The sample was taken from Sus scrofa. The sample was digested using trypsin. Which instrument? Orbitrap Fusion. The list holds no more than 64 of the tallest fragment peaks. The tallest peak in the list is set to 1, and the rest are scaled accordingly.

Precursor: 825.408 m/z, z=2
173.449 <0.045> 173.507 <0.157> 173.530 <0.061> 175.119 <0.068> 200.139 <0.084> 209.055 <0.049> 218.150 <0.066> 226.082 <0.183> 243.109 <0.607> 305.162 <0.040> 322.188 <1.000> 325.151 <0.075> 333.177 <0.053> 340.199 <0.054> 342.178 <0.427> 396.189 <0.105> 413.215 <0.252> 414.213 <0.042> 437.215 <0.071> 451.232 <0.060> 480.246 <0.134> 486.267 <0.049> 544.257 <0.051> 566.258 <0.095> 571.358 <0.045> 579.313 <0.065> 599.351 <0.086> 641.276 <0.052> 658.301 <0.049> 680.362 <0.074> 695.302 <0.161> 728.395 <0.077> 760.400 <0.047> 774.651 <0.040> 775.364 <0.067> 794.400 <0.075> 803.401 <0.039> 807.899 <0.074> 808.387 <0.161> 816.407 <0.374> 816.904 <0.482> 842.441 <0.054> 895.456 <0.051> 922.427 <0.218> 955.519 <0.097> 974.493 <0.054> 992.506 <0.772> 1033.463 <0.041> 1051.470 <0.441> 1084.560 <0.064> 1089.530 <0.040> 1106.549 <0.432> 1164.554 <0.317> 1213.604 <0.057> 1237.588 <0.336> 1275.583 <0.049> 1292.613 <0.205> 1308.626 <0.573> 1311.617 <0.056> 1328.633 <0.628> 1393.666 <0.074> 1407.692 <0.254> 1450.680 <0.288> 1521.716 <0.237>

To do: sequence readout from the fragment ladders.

The neutral mass calculated from the precursor m/z 825.408 and charge 2+ is 1648.801 Da.

Start at 19.018 (water plus a proton) and follow the y series from the C-terminus:
y1 175.119: +156.101 = R
y2 322.188: +147.069 = F
y3 437.215: +115.027 = D
y4 566.258: +129.043 = E
y5 695.302: +129.044 = E
y6 808.387: +113.085 = L/I
y7 922.427: +114.040 = N
y8 1051.470: +129.043 = E
y9 1164.554: +113.084 = L/I
y10 1292.613: +128.059 = Q
y11 1393.666: +101.053 = T
y12 1450.680: +57.014 = G
y13 1521.716: +71.036 = A
Between the last y ion and the whole peptide (MH+): 128.09 = K

From a start of one proton (1.007), the b ions read from the N-terminal end:
b2 200.139: +199.132 = possibly A + K (order not shown)
b 486.267: +286.128 = a gap, left open
b 599.351: +113.084 = L/I
b 728.395: +129.044 = E
b 842.441: +114.046 = N
b 955.519: +113.078 = L/I
b 1084.560: +129.041 = E
b 1213.604: +129.044 = E
b 1328.633: +115.029 = D
Delta mass, final b ion to full peptide (MH+ minus water): 303.17 = possibly F + R (order not shown)

Match: KAGTQIENIEEDFR, calculated mass 1648.806 Da. Caveat: nothing in these steps tells L from I.

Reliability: 99%
Peak identities: y1 (175.119), y2 (322.188), y3 (437.215), y4 (566.258), y5 (695.302), y6 (808.387), y7 (922.427), y8 (1051.470), y9 (1164.554), y10 (1292.613), y11 (1393.666), y12 (1450.680), y13 (1521.716), b2 (200.139), b5 (486.267), b6 (599.351), b7 (728.395), b8 (842.441), b9 (955.519), b10 (1084.560), b11 (1213.604), b12 (1328.633), y2-NH3 (305.162), y8-H2O (1033.463), y10-NH3 (1275.583), b4-H2O (340.199), b12-NH3 (1311.617), a6 (571.358), precursor-H2O^2+ (816.407), precursor-NH3^2+ (816.904)